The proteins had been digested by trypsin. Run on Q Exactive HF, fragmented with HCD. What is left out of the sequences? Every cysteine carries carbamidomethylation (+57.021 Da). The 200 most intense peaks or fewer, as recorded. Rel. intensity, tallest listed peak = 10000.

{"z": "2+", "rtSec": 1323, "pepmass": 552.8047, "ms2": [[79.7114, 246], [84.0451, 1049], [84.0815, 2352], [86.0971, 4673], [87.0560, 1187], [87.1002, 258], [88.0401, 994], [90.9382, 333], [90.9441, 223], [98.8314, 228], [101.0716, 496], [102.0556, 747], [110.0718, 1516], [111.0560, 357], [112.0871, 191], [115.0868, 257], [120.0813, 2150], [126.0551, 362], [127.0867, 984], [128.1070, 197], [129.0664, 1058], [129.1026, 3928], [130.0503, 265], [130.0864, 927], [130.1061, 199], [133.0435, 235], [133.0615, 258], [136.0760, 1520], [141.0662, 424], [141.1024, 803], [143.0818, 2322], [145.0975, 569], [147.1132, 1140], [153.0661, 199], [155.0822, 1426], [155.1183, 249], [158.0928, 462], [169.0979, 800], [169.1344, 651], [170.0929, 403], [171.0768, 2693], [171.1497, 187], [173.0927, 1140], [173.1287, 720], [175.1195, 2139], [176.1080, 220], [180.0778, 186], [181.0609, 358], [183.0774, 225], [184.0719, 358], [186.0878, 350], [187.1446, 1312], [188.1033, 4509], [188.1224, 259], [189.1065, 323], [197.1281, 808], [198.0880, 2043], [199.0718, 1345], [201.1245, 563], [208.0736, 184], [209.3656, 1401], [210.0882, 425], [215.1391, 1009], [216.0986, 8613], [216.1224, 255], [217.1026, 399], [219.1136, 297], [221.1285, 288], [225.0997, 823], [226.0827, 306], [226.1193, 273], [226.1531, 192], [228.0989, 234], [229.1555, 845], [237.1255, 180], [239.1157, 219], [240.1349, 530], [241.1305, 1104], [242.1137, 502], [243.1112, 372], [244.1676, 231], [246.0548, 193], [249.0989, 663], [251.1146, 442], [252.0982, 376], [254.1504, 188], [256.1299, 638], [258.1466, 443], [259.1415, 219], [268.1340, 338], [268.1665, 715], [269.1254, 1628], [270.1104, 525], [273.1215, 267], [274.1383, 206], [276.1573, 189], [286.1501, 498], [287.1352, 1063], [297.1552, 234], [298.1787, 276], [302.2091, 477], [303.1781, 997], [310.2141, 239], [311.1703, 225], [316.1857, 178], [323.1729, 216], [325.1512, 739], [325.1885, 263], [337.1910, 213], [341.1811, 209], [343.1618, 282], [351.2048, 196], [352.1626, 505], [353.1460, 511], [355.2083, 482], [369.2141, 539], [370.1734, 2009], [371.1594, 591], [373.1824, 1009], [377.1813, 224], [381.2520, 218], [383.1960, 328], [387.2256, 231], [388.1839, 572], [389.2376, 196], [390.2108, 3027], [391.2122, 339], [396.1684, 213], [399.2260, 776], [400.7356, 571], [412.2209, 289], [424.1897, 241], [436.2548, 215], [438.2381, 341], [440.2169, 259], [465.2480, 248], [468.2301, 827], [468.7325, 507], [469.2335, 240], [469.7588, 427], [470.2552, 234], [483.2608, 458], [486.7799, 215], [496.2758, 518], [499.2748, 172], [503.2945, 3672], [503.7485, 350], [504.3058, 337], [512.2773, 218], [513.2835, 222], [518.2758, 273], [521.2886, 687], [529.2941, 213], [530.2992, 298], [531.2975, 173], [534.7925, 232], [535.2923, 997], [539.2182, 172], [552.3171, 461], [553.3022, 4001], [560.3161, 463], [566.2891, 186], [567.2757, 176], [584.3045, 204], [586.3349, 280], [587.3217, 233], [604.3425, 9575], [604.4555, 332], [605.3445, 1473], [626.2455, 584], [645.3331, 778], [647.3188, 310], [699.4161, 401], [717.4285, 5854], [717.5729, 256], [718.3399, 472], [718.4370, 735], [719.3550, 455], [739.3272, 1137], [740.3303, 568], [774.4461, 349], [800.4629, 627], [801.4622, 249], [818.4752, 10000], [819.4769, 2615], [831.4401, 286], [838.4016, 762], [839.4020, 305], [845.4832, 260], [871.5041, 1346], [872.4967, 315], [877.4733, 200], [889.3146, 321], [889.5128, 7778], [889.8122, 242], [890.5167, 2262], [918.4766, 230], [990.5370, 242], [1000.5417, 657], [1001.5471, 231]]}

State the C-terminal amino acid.
Residue: arginine (R).

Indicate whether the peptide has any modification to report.
No, none.

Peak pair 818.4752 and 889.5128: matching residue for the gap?
The gap comes to 71.0376. The residue that fits is alanine (A), residue mass 71.0371.

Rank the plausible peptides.
NTATLTISGAR
Assignment confidence: high

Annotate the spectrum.
818.48 is y(8), 604.34 is y(6), 216.10 is b(2), 889.51 is y(9), 717.43 is y(7), 86.10 is imm. L/I, 188.10 is a(2), 503.29 is y(5), 390.21 is y(4), 819.48 is y(8) 13C, 890.52 is y(9) 13C, 175.12 is y(1), 198.09 is b(2)-H2O, 370.17 is b(4)-H2O, 269.13 is b(3)-H2O, 605.34 is y(6) 13C, 155.08 is internal TA-H2O, 871.50 is y(9)-H2O, 199.07 is b(2)-NH3, 187.14 is internal TL-CO, 87.06 is a(1), 173.09 is internal TA, 287.14 is b(3), 129.07 is internal GA, 215.14 is internal TL, 373.18 is y(4)-NH3, 303.18 is y(3), 197.13 is internal TL-H2O, 718.44 is y(7) 13C, 173.13 is internal IS-CO, 256.13 is internal TAT-H2O, 800.46 is y(8)-H2O, 371.16 is b(4)-NH3, 388.18 is b(4), 400.74 is y(8)-H2O^2, 145.10 is internal TA-CO, 201.12 is internal IS, 240.13 is internal ISG-H2O, 270.11 is b(3)-NH3, 286.15 is y(3)-NH3, 101.07 is internal GA-CO, 158.09 is y(1)-NH3, 483.26 is b(5)-H2O, 258.15 is internal ISG, 699.42 is y(7)-H2O, 217.10 is b(2) 13C, 391.21 is y(4) 13C, 189.11 is a(2) 13C, 586.33 is y(6)-H2O, 298.18 is internal TLT-H2O, 87.10 is imm. L/I 13C, 801.46 is y(8)-H2O 13C, 587.32 is y(6)-NH3, 387.23 is internal TATL, 259.14 is a(3), 436.25 is y(9)-H2O^2, 486.78 is y(10)-H2O^2, 274.14 is internal TAT, 584.30 is b(6)-H2O, 112.09 is imm. R-NH3, 316.19 is internal TLT

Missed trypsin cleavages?
Missed sites: 0.